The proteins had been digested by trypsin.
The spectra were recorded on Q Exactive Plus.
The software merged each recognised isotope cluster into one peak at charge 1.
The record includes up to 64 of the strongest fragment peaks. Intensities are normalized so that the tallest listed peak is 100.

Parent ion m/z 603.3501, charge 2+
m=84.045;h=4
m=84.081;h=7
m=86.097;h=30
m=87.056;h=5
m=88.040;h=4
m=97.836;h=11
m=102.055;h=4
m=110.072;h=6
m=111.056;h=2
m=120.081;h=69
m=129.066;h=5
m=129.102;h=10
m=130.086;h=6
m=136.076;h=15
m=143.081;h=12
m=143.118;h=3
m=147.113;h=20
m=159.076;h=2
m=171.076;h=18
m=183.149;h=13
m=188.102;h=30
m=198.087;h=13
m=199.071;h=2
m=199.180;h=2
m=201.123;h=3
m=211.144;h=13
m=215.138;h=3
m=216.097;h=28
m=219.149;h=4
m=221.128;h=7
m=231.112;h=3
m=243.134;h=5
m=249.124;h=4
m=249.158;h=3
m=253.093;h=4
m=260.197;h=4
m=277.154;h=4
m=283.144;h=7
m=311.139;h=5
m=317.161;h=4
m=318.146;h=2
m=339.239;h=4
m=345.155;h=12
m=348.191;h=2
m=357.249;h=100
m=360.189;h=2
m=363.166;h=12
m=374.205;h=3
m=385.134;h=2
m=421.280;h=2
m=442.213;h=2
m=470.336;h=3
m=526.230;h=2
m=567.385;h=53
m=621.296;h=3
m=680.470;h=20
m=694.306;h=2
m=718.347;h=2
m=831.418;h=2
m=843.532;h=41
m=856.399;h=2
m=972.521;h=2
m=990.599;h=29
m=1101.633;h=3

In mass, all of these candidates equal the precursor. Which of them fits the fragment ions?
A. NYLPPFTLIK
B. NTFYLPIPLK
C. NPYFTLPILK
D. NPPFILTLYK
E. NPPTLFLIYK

NTFYLPIPLK (B). Ion matches (b and y): 2 for A, 11 for B, 3 for C, 1 for D and 1 for E.

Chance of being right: 99%
Peak identities: immonium K-NH3 = 84.081, immonium L/I = 86.097, a1 = 87.056, immonium F = 120.081, y1-H2O = 129.102, y1-NH3 = 130.086, immonium Y = 136.076, y1 = 147.113, internal-LP-CO = 183.149, a2 = 188.102, b2-H2O = 198.087, b2-NH3 = 199.071, internal-LP = 211.144, b2 = 216.097, internal-TF-CO = 221.128, internal-TF-H2O = 231.112, internal-TF = 249.124, internal-YL-CO = 249.158, y2 = 260.197, internal-YL = 277.154, internal-FY-CO = 283.144, internal-FY = 311.139, y3-H2O = 339.239, b3-H2O = 345.155, y3 = 357.249, b3 = 363.166, internal-YLP = 374.205, internal-LPIP = 421.280, y4 = 470.336, b4 = 526.230, y5 = 567.385, y6 = 680.470, y7 = 843.532, y8 = 990.599